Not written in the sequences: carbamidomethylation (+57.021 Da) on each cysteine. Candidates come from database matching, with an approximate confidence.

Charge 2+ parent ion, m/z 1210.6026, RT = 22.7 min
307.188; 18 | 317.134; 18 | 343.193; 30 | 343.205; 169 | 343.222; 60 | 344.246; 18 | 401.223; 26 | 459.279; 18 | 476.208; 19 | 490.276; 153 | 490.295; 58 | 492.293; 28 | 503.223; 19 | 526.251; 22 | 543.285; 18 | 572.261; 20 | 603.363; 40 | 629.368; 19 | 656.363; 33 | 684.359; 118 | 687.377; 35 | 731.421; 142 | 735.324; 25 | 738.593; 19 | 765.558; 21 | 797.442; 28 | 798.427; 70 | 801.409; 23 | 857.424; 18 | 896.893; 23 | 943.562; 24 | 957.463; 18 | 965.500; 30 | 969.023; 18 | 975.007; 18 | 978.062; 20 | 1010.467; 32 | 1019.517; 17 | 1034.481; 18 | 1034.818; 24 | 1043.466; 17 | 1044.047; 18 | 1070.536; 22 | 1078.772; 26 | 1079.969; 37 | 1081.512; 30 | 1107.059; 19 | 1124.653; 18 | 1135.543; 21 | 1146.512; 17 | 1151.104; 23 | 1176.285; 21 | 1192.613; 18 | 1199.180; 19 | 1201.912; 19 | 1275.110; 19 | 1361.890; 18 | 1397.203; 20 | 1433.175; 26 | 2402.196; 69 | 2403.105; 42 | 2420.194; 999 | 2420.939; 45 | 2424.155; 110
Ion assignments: 343.205 (y3); 490.276 (y4); 603.363 (y5); 731.421 (y6); 943.562 (y8); 684.359 (b7); 797.442 (b8); 1146.512 (b11); 656.363 (a7); 2420.194 (prec)
Call: GVDLDALLDM[+15.9949]STDDLVQLFPAR
P(correct): 0.90
Other contenders: none
Modifications: oxidation on M10
Chemical formula: C105H170N26O37S
Observed mass: 2419.191 Da

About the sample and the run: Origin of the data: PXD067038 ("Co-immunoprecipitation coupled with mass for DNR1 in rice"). Species: Oryza sativa. Sample details: strain: Zhonghua 11; genotype: pAct::DNR1-Flag transgenic; treatment: anti-Flag co-immunoprecipitation of DNR1-Flag; extract: anti-Flag immunoprecipitate, gel band. The digest was prepared with trypsin. The instrument in this experiment was autoflex; ions were fragmented by CID.